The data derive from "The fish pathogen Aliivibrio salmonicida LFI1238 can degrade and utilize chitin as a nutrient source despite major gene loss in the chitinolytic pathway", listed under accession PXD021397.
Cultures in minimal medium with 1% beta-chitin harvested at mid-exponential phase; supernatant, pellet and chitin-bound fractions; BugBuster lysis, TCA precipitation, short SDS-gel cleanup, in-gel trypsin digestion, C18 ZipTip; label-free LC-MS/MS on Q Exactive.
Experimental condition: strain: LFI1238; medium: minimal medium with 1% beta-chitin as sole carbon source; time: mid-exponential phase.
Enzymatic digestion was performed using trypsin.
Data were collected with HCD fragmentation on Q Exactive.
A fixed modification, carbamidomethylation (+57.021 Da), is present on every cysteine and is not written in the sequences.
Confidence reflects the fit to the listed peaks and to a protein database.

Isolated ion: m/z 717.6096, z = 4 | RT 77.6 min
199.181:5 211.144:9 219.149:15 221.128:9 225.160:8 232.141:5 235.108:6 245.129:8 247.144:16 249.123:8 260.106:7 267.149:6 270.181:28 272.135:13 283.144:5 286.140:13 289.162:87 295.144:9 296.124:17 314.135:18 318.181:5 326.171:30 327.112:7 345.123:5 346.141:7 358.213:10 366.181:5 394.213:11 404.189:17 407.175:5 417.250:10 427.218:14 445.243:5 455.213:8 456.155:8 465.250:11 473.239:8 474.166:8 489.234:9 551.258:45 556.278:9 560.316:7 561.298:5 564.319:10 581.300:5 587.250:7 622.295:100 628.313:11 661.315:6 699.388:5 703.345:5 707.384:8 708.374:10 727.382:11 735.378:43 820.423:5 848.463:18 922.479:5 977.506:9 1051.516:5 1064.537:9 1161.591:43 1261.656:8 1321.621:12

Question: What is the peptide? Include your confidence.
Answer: AVVFFYPLDFTFVCPSELIAFDNR (confidence 99%)

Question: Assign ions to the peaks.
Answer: {"y5": 622.295, "y2": 289.162, "y4": 551.258, "y6": 735.378, "y10": 1161.591, "int. PLD": 326.171, "b3": 270.181, "y7": 848.463, "int. PSE": 314.135, "int. PSE-H2O": 296.124, "y3": 404.189, "int. VF": 247.144, "int. VF-CO": 219.149, "int. PSEL": 427.218, "y2-NH3": 272.135, "y11": 1321.621, "int. VFF": 394.213, "b6": 727.382, "b5": 564.319, "b4": 417.250, "y9": 1064.537, "y8": 977.506, "int. YPLD": 489.234, "int. PL": 211.144, "int. FF": 295.144, "int. FT-CO": 221.128, "int. FT": 249.123, "int. CPSE": 474.166, "int. PLDF": 473.239, "int. CPS-H2O": 327.112, "int. VC": 260.106, "int. FF-CO": 267.149, "y11++": 661.315, "int. CPS": 345.123, "a6": 699.388, "int. FVC": 407.175, "y10++": 581.300}

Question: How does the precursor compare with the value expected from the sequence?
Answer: With a calculated m/z of 717.6083, the error comes to +1.8 ppm.

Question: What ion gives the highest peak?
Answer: m/z 622.295 represents y5, namely the last 5 residues (AFDNR), charge 1+.

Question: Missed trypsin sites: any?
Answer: The peptide contains none.